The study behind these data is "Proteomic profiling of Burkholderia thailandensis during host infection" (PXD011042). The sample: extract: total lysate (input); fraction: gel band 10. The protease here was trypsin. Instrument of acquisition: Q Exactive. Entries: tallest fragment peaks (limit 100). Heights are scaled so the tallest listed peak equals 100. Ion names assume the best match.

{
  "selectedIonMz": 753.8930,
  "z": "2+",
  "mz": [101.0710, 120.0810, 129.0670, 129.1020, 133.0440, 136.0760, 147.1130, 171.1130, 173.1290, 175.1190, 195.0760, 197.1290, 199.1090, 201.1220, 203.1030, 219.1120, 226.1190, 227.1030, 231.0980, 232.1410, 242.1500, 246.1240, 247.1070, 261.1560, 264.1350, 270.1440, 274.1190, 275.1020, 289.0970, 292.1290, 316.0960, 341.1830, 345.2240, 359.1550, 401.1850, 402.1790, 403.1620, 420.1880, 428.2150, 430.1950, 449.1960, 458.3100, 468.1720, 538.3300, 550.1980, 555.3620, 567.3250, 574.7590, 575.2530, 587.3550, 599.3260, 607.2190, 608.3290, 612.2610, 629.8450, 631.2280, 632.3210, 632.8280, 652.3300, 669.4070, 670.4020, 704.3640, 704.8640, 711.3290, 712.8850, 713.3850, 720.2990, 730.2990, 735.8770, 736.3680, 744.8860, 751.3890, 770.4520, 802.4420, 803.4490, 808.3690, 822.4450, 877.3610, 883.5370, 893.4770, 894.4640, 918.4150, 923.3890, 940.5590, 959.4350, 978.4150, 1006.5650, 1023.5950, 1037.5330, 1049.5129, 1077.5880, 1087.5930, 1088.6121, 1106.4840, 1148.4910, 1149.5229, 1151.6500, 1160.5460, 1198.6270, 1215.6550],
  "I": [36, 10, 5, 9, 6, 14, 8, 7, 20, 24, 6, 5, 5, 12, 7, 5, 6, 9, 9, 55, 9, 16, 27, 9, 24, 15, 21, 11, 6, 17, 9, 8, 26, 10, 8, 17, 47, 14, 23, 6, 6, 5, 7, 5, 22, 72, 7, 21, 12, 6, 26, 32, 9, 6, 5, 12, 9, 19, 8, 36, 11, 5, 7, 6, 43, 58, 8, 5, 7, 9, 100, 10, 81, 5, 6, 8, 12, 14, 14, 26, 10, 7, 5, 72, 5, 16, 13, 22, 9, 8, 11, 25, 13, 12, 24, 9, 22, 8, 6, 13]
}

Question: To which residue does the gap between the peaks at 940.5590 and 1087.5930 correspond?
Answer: The residue mass of methionine (M) with oxidation is 147.0354, which matches the gap of 147.0340.

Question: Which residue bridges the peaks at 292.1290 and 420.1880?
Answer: Taking the difference yields 128.0590, in agreement with glutamine (Q), residue mass 128.0586.

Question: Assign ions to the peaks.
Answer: 175.1190 -> y1, 232.1410 -> y2, 345.2240 -> y3, 458.3100 -> y4, 555.3620 -> y5, 669.4070 -> y6, 770.4520 -> y7, 883.5370 -> y8, 940.5590 -> y9, 1087.5930 -> y10, 1215.6550 -> y11, 608.3290 -> y11^2, 292.1290 -> b2, 420.1880 -> b3, 538.3300 -> y5-17, 1023.5950 -> y10-64, 1151.6500 -> y11-64, 1198.6270 -> y11-17, 599.3260 -> y11-18^2, 274.1190 -> b2-18, 275.1020 -> b2-17, 402.1790 -> b3-18, 403.1620 -> b3-17, 550.1980 -> b4-17, 607.2190 -> b5-17, 720.2990 -> b6-17, 101.0710 -> a1, 264.1350 -> a2, 744.8860 -> parent-18^2, 171.1130 -> int. GL, 136.0760 -> imm Y

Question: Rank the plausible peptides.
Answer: QYQM[Oxidation]GLTNPLLGR (confidence 99%)

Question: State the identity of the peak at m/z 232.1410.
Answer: You are looking at y2 at m/z 232.1410, which corresponds to the last 2 residues (GR), charge 1+.

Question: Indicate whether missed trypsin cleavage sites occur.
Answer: The peptide contains none.

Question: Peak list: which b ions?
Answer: b2 and b3.

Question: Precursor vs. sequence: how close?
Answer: The expected m/z is 753.8903, making the error +3.6 ppm.